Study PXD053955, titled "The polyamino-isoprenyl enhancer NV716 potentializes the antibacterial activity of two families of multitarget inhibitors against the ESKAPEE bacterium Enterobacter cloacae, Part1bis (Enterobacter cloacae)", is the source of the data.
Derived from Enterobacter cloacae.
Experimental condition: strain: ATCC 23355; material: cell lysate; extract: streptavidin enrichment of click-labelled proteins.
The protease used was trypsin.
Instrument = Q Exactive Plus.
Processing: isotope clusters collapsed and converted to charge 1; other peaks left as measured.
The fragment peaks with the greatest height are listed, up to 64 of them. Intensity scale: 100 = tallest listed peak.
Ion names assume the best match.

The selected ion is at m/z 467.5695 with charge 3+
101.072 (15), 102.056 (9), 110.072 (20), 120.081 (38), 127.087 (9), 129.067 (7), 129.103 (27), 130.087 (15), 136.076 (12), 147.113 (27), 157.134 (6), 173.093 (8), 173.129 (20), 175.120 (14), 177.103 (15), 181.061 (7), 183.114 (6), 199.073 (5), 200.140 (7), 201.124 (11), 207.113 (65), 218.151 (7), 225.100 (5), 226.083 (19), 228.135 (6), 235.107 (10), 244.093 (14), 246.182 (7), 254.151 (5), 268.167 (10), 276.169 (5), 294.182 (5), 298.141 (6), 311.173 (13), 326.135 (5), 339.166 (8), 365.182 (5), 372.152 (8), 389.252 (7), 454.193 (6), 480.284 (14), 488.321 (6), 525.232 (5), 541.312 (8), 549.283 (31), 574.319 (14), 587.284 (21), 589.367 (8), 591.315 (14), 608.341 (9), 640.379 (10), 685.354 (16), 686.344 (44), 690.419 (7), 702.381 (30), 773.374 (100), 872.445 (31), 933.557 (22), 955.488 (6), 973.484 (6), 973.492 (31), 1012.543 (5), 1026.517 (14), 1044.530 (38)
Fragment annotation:
mz,ion
175.120,y1
276.169,y2
389.252,y3
549.283,y4
686.344,y5
773.374,y6
872.445,y7
973.492,y8
1044.530,y9
244.093,b2
955.488,y8-H2O
1026.517,y9-H2O
226.083,b2-H2O
339.166,b3-H2O
102.056,a1
110.072,Imm-H
Best hit: ENIATVSHC[+57.0215]ITR (0.99)
Molecular formula: C57H97N19O20S
Error: -0.8 ppm
Bonds covered: 10 of 11
Observed mass: 1399.687 Da